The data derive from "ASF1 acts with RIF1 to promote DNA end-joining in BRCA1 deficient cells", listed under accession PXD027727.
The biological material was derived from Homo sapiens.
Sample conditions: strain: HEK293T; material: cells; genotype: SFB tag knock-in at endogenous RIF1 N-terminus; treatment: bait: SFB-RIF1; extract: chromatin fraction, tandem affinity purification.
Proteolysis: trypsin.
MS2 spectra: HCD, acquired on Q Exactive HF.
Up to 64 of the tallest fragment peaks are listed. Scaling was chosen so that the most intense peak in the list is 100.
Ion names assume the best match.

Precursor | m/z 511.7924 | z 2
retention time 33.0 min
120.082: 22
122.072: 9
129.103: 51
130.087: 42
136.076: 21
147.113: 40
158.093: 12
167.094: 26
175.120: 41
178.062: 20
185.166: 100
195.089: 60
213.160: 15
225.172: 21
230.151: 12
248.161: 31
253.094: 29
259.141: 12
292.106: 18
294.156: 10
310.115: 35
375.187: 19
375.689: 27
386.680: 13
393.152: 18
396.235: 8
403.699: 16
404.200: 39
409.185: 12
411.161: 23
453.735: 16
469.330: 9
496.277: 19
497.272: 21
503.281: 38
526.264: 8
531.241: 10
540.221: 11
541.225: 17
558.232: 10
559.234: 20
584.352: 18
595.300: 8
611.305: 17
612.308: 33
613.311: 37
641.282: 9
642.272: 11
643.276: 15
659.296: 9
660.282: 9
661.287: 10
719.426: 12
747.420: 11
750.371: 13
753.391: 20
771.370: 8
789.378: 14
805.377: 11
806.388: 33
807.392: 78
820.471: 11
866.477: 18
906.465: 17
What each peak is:
| m/z | ion |
|---|---|
| 175.120 | y1+ +R |
| 526.264 | y4+ +SYT |
| 753.391 | y6+ +NI |
| 866.477 | y7+ +L |
| 584.352 | b5+ |
| 747.420 | b6+ +Y |
| 158.093 | y1-NH3+ |
| 259.141 | y2-NH3+ |
| 719.426 | a6+ |
| 503.281 | prec-NH3++ |
| 136.076 | immonium Y |
Proposed peptides: {"RLNISYTR": "90%"}
Modifications: none
Chemical formula: C44H75N15O13
Mass error: +3.3 ppm
Matched intensity: 15%
Bond coverage: 6 of 7
Protein's organism: Homo sapiens
Precursor neutral mass: 1021.570 Da